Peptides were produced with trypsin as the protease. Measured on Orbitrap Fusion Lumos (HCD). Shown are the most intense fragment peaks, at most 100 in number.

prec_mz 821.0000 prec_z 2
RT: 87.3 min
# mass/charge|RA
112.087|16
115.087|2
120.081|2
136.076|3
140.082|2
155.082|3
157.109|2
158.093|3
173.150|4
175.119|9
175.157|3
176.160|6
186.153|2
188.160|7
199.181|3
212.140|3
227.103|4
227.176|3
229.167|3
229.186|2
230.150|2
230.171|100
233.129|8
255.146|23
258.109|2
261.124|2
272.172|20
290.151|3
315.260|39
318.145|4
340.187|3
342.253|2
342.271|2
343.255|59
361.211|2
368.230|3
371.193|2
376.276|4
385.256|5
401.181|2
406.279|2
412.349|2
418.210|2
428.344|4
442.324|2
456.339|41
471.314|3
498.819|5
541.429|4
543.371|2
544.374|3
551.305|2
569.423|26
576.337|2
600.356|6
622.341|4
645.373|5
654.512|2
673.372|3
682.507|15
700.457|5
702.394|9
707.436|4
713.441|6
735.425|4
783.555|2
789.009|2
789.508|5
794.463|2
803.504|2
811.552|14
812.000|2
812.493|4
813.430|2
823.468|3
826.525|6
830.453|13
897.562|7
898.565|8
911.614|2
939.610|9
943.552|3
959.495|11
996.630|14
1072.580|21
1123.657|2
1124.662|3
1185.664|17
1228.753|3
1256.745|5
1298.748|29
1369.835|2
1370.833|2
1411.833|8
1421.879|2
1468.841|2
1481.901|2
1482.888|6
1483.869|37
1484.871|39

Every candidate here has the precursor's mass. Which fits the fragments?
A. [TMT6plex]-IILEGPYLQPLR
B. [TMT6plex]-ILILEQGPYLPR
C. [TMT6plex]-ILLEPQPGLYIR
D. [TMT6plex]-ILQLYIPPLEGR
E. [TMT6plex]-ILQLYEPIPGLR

Final answer: B, [TMT6plex]-ILILEQGPYLPR. b and y ions matched: 10 for A, 19 for B, 8 for C, 5 for D and 5 for E.

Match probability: 0.99
Fragment annotation:
112.087  imm R-NH3
136.076  imm Y
155.082  int(GP)
157.109  y1-H2O
158.093  y1-NH3
175.119  y1
199.181  int(LI-CO)
227.176  int(LI)
230.171  cleaved tag
233.129  int(PY-CO)
255.146  y2-NH3
258.109  int(EQ)
261.124  int(PY)
272.172  y2
315.260  a1
318.145  int(GPY)
343.255  b1
368.230  y3-NH3
371.193  int(LEQ)
385.256  y3
428.344  a2
456.339  b2
541.429  a3
569.423  b3
645.373  y5
654.512  a4
682.507  b4
702.394  y6
783.555  a5
811.552  b5
812.000  precursor-H2O++
812.493  precursor-NH3++
813.430  y7-NH3
830.453  y7
911.614  a6
939.610  b6
959.495  y8
996.630  b7
1072.580  y9
1185.664  y10
1228.753  a9
1256.745  b9
1298.748  y11
1369.835  b10
1370.833  b10 M+1